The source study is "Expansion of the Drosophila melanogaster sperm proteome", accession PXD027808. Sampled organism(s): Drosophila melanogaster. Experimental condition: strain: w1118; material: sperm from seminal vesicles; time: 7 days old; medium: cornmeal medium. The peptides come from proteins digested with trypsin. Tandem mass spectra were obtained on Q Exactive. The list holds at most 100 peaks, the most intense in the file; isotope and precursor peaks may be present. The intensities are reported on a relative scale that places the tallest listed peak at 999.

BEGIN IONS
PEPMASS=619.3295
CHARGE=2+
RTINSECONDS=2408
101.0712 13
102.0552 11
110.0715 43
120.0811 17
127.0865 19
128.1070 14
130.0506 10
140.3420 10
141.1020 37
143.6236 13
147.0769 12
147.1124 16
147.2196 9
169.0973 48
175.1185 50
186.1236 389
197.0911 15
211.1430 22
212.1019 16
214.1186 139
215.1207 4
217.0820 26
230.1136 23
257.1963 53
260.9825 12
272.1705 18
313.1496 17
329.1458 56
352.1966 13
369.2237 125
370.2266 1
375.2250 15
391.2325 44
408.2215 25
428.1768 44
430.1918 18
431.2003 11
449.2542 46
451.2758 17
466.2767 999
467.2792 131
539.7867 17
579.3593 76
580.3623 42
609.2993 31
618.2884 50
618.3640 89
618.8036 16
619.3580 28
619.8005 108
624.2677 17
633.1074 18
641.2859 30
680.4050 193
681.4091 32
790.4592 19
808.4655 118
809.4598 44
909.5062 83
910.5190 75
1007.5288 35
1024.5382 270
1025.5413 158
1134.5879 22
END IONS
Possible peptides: {"NVDTQTIPPPR": 0.99}
Modified residues: none
Molecular formula: C53H88N16O18
Calculated monoisotopic mass: 1236.6463 Da
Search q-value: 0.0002
Organism: Drosophila melanogaster
Neutral mass: 1236.644 Da
Assigned peaks: immonium Q = 101.0712, y1+ = 175.1185, a2+ = 186.1236, b2-NH3+ = 197.0911, IP internal = 211.1430, TQ-H2O internal = 212.1019, b2+ = 214.1186, b2+ iso1 = 215.1207, DT internal = 217.0820, TQ internal = 230.1136, y2+ = 272.1705, b3+ = 329.1458, y3-NH3+ = 352.1966, y3+ = 369.2237, y3+ iso1 = 370.2266, b4+ = 430.1918, y4-NH3+ = 449.2542, y4+ = 466.2767, y4+ iso1 = 467.2792, y5+ = 579.3593, y5+ iso1 = 580.3623, b6-H2O+ = 641.2859, y6+ = 680.4050, y6+ iso1 = 681.4091, y7-H2O+ = 790.4592, y7+ = 808.4655, y8+ = 909.5062, y9+ = 1024.5382, y9+ iso1 = 1025.5413